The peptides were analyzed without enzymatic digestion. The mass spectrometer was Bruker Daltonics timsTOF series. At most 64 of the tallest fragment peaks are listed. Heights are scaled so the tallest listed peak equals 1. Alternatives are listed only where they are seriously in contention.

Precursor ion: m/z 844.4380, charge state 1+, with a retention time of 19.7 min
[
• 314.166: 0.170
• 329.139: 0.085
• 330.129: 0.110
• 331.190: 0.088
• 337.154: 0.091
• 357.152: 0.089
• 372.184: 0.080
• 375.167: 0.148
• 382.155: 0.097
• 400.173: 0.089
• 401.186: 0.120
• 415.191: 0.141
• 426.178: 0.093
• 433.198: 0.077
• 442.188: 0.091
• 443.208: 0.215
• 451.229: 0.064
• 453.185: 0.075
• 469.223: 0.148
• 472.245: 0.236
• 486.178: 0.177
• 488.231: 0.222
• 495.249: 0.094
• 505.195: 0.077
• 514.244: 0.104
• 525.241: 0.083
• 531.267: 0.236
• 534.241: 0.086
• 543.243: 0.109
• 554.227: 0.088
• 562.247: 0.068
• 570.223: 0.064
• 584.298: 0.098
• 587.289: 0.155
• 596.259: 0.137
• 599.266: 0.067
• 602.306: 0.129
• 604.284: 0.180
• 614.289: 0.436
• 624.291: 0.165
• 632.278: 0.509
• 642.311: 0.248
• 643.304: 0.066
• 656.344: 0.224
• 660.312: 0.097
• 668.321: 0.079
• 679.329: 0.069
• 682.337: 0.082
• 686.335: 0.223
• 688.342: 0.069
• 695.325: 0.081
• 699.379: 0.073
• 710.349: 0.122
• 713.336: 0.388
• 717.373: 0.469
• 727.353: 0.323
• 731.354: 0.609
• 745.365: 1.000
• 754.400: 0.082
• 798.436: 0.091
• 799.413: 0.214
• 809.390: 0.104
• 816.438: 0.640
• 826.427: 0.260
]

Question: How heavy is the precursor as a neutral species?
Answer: Result 843.431 Da; calc: (m/z − 1.00728) × 1.

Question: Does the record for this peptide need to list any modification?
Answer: Modifications to report: none.

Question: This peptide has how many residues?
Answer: The peptide is 8 residues long.

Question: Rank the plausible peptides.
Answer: LEAEAQAL - 98%

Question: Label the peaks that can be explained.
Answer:
ion	m/z
y3+	331.19
y5+	531.27
y6+	602.31
y7+	731.35
b3+	314.17
b4+	443.21
b5+	514.24
b7+	713.34
y6-H2O+	584.30
b6-H2O+	624.29
b7-H2O+	695.33
p-H2O+	826.43
internal EAQ	329.14
internal EAE	330.13
internal AEAQ	400.17

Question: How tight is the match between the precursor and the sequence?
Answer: We calculate m/z 844.4411, so the error is -3.6 ppm.

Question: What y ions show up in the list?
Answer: y3, y5, y6 and y7.

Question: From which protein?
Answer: Pre-B-cell leukemia transcription factor-interacting protein 1 (PBXIP1, Q96AQ6), residues 387 to 394.